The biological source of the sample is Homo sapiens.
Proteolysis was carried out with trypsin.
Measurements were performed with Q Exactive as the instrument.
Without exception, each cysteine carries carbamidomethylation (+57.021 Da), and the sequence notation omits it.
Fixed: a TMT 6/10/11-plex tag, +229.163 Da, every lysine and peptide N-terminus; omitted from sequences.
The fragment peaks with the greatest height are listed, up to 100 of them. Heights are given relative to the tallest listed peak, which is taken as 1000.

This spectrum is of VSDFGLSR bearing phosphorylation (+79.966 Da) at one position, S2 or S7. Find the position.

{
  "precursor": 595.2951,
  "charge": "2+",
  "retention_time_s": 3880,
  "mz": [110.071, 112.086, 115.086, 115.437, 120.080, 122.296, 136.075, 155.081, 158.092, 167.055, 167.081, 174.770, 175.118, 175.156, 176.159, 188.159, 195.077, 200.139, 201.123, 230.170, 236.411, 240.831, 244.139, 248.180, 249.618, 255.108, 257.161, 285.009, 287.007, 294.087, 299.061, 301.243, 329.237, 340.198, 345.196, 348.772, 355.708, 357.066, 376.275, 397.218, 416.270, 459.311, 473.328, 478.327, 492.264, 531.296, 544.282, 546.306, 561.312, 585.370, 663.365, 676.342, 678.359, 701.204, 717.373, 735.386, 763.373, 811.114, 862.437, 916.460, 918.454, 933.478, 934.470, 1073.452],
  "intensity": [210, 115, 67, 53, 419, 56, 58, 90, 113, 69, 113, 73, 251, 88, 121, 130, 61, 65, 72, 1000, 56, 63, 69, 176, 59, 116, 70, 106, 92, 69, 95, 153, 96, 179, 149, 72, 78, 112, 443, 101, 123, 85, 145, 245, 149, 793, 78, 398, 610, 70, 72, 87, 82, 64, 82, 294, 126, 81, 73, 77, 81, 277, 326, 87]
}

With the modification at S7, the peptide reads VSDFGLS[+79.9663]R. Supporting ion data: b2 at 416.270, b3 at 531.296 and b5 at 735.386. Fit: S7, not S2.

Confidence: very high
Ions assigned: 230.170 -> whole tag, 531.296 -> b3, 561.312 -> y5-H3PO4, 120.080 -> immonium F, 546.306 -> parent-H3PO4²⁺, 735.386 -> b5, 175.118 -> y1, 301.243 -> a1, 763.373 -> y7-H3PO4, 416.270 -> b2, 112.086 -> immonium R-NH3, 158.092 -> y1-NH3, 329.237 -> b1, 676.342 -> y6-H3PO4, 678.359 -> b4, 717.373 -> b5-H2O, 244.139 -> y2-H3PO4